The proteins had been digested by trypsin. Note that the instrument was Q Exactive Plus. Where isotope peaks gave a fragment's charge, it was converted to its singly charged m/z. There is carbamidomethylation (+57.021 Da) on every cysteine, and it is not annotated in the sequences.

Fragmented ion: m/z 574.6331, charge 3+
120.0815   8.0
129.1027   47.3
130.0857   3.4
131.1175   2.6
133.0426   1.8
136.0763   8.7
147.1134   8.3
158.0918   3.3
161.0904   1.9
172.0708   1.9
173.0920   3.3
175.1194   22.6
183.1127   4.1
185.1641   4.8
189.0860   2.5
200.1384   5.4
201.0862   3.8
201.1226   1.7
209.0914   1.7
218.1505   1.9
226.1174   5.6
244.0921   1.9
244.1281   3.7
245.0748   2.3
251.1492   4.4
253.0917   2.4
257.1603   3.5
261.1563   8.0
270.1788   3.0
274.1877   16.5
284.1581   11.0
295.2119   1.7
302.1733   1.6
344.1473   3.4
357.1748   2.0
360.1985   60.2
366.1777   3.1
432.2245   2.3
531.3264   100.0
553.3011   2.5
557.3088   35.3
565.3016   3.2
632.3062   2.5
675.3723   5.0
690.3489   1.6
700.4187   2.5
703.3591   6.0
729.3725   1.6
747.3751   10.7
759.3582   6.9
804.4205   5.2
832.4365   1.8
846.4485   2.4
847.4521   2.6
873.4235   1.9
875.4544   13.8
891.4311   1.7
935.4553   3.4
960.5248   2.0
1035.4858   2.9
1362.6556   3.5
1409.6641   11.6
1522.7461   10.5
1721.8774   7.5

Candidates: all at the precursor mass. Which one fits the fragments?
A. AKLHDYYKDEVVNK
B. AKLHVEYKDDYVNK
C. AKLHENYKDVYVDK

AKLHDYYKDEVVNK, candidate A. Matching the b and y ions to the spectrum gives 10 for A, 6 for B and 4 for C.

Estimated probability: 99%
What each peak is: {"y1": 147.1134, "y2": 261.1563, "y6": 703.3591, "y11": 1409.6641, "y12": 1522.7461, "b2": 200.1384, "b5": 565.3016, "b7": 891.4311, "b10++": 632.3062, "b11": 1362.6556, "y1-H2O": 129.1027, "y1-NH3": 130.0857, "y2-NH3": 244.1281, "b2-NH3": 183.1127, "b3-H2O": 295.2119, "b7-H2O": 873.4235, "parent": 1721.8774, "immonium Y": 136.0763}